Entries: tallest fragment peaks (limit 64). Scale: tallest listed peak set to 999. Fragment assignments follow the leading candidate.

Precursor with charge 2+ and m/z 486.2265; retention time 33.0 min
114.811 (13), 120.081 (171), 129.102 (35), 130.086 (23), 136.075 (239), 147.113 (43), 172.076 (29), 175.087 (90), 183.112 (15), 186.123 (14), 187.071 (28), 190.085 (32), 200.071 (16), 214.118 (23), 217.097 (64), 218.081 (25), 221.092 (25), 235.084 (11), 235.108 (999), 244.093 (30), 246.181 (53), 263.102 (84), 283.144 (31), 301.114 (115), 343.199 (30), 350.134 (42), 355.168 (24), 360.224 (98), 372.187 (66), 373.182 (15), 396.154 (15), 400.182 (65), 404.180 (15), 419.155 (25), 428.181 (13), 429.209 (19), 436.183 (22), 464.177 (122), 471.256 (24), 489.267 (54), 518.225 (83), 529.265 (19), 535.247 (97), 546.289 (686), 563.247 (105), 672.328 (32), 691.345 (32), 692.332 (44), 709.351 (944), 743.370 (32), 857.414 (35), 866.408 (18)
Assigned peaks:
- 120.081: F immonium
- 129.102: y(1)-H2O+
- 130.086: y(1)-NH3+
- 136.075: Y immonium
- 147.113: y(1)+
- 186.123: internal NV-CO
- 187.071: internal GE
- 214.118: internal NV
- 221.092: internal YG
- 235.108: a(2)+
- 244.093: internal EN
- 246.181: y(2)+
- 263.102: b(2)+
- 301.114: internal GEN
- 343.199: y(3)-NH3+
- 350.134: internal YGE
- 360.224: y(3)+
- 400.182: internal GENV
- 464.177: internal YGEN
- 471.256: y(4)-H2O+
- 489.267: y(4)+
- 529.265: y(5)-NH3+
- 546.289: y(5)+
- 691.345: y(6)-H2O+
- 709.351: y(6)+
Possible sequences:
1. DFYGENVK (confidence 99%)
Molecular formula: C44H62N10O15; Calculated monoisotopic mass: 970.4396 Da; Error: -1.2 ppm; Cleavages seen: 6 of 7; Protein: Aldehyde dehydrogenase family 3 member A2 (Aldh3a2, P30839); Location: 267-274; Taxon: Rattus norvegicus; Measured neutral mass: 970.438 Da; Residues the ladder does not order: D1-F2

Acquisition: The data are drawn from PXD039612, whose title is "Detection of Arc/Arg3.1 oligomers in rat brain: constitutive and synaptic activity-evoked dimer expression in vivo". This sample is of Rattus norvegicus origin. The digesting enzyme was trypsin. Tandem mass spectra were obtained on Orbitrap Exploris 480 by means of HCD fragmentation.